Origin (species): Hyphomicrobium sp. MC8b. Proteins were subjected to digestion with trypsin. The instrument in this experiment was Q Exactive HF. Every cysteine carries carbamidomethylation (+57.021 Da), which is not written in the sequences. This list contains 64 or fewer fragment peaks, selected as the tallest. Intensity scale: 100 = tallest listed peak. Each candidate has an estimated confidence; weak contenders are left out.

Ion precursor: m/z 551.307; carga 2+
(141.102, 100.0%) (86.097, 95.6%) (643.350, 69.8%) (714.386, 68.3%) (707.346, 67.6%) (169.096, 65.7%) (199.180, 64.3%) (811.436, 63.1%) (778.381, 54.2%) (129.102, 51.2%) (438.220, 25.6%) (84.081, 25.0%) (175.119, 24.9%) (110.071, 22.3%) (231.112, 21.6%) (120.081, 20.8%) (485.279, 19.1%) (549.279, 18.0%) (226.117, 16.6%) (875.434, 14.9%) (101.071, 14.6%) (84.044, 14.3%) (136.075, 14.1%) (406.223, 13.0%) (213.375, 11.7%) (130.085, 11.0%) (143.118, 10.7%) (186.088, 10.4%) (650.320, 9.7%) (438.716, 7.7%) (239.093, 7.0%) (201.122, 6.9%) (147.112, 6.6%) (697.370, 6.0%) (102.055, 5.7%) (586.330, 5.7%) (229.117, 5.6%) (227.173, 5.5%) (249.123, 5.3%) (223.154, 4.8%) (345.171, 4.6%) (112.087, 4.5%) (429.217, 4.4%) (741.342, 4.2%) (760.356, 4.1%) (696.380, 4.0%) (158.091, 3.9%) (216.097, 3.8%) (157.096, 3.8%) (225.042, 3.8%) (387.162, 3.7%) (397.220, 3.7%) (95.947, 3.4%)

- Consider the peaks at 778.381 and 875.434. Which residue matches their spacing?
  Gap 97.053: proline (P), residue mass 97.053.

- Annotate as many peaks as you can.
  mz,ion
175.119,y1 +R
549.279,y5
650.320,y6 +T
707.346,y7 +G
778.381,y8 +A
875.434,y9 +P
438.220,y9²⁺
227.173,b2 +LI
158.091,y1-NH3
485.279,y5-CH4SO
586.330,y6-CH4SO
643.350,y7-CH4SO
345.171,y7-H2O²⁺
714.386,y8-CH4SO
811.436,y9-CH4SO
406.223,y9-CH4SO²⁺
429.217,y9-H2O²⁺
199.180,a2
216.097,internal-GTG
226.117,internal-PAG
86.097,imm L/I
112.087,imm R-NH3

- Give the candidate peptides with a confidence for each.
  LIPAGTGGM[Oxidation]LR (prob. 99%)

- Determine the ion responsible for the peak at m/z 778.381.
  That peak, m/z 778.381, is y8: the last 8 residues (AGTGGMLR), charge 1+.